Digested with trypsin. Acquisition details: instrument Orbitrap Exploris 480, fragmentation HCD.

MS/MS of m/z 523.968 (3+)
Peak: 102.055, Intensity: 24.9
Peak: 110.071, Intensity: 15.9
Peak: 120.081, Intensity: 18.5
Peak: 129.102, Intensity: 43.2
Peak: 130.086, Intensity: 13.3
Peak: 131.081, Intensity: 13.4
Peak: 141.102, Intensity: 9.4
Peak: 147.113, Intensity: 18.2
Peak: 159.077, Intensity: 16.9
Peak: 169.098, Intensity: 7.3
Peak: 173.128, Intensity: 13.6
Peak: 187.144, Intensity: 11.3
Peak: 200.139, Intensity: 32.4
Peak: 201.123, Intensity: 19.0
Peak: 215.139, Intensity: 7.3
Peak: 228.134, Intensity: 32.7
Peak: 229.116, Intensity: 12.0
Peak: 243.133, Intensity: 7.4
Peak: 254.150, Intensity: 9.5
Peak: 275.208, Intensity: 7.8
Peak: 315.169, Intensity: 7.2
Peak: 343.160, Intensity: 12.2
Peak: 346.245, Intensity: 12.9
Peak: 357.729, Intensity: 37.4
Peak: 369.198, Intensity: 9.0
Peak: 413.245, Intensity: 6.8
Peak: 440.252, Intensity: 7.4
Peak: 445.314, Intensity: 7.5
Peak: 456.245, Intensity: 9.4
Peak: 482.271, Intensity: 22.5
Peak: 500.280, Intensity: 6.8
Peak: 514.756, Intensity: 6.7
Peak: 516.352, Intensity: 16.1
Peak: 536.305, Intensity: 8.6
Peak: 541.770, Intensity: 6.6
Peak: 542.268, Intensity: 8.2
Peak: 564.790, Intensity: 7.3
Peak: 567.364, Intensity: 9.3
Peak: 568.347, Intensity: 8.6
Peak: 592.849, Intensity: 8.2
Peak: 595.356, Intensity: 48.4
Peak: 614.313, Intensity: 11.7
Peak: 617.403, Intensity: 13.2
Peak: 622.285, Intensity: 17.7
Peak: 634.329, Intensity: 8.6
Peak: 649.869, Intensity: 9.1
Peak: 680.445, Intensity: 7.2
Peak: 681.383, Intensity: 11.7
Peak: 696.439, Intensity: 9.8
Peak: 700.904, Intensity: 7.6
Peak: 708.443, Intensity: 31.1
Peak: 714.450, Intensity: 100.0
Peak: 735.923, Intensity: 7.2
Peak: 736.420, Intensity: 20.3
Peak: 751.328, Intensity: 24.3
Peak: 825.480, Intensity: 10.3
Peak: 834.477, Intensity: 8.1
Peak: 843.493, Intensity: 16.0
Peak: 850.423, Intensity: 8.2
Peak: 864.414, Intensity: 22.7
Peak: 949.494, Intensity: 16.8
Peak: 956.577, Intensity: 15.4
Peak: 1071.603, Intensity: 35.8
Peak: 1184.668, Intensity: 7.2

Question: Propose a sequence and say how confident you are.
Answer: ASLNIDLEPTAVAKK - 99%

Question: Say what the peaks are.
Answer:
| m/z | ion |
|---|---|
| 102.055 | Imm-E |
| 129.102 | y1-H2O |
| 130.086 | y1-NH3 |
| 131.081 | a2 |
| 147.113 | y1 |
| 159.077 | b2 |
| 254.150 | b3-H2O |
| 275.208 | y2 |
| 315.169 | int SLN |
| 343.160 | int NID |
| 346.245 | y3 |
| 357.729 | y7++ |
| 413.245 | y8-H2O++ |
| 440.252 | int PTAVA |
| 445.314 | y4 |
| 456.245 | int LNID |
| 516.352 | y5 |
| 536.305 | y10++ |
| 568.347 | int PTAVAK |
| 592.849 | y11++ |
| 614.313 | b6 |
| 617.403 | y6 |
| 649.869 | y12++ |
| 696.439 | y7-H2O |
| 714.450 | y7 |
| 825.480 | y8-H2O |
| 843.493 | y8 |
| 956.577 | y9 |
| 1071.603 | y10 |